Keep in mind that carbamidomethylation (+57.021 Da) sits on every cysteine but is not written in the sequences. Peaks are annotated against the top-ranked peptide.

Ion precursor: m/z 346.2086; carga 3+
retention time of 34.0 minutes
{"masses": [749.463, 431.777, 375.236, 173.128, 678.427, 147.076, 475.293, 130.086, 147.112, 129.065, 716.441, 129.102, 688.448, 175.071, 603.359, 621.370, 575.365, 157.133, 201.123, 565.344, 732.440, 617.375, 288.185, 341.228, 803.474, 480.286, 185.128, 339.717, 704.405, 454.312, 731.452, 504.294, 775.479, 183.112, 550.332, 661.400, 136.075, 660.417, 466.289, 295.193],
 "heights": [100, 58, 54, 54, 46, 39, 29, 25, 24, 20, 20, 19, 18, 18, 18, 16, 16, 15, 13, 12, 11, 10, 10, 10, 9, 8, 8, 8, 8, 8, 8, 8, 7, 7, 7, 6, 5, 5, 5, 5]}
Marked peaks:
129.102  y1-H2O
130.086  y1-NH3
136.075  immonium Y
147.076  a2
147.112  y1
157.133  internal LA-CO
173.128  internal SL-CO
175.071  b2
183.112  internal SL-H2O
185.128  internal LA
201.123  internal SL
288.185  y7+++
339.717  y5++
341.228  internal ALR
375.236  y6++
431.777  y7++
454.312  internal LALR
466.289  y8-H2O++
475.293  y8++
504.294  internal ALRY
565.344  y4
661.400  y5-NH3
678.427  y5
732.440  y6-NH3
749.463  y6
ID: SSLALRYVK
Probability correct: 0.99
Calculated mass: 1035.6077 Da | Share of listed intensity explained: 77% | Source protein: Ras-related protein Rab-17 (RAB17, Q9H0T7) | Location: 33-41 | Species: Homo sapiens

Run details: The specimen is from Homo sapiens. Digest: trypsin. Precursor fragmentation: HCD.